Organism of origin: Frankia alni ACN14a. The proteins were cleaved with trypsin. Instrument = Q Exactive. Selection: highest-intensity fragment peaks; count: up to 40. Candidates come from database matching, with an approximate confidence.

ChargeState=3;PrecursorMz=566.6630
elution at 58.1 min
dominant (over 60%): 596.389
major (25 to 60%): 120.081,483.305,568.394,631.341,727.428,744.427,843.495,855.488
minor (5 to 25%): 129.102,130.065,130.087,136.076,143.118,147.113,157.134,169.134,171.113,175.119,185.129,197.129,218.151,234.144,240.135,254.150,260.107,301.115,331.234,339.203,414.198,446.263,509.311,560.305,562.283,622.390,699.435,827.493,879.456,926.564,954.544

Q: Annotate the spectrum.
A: 147.11: y1; 218.15: y2; 331.23: y3; 446.26: y4; 560.31: y5; 631.34: y6; 744.43: y7; 843.50: y8; 483.31: b5; 596.39: b6; 727.43: b7; 855.49: b8; 129.10: y1-H2O; 130.09: y1-NH3; 568.39: a6; 699.44: a7; 827.49: a8; 143.12: internal-GL-CO; 157.13: internal-LA-CO; 171.11: internal-GL; 185.13: internal-LA; 260.11: internal-MQ; 301.12: internal-AND; 414.20: internal-LAND

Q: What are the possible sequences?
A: RGLVGLMQVLANDLAK [0.99]

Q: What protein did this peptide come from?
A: Dehydrogenase (FRAAL0356, Q0RTR6), residues 204 to 219.

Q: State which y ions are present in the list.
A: y1, y2, y3, y4, y5, y6, y7 and y8.

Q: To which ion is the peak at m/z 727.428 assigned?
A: The ion observed at m/z 727.428 is b7. It represents the first 7 residues (RGLVGLM), charge 1+.

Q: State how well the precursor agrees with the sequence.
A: Against the calculated m/z of 566.6625, the error is +0.8 ppm.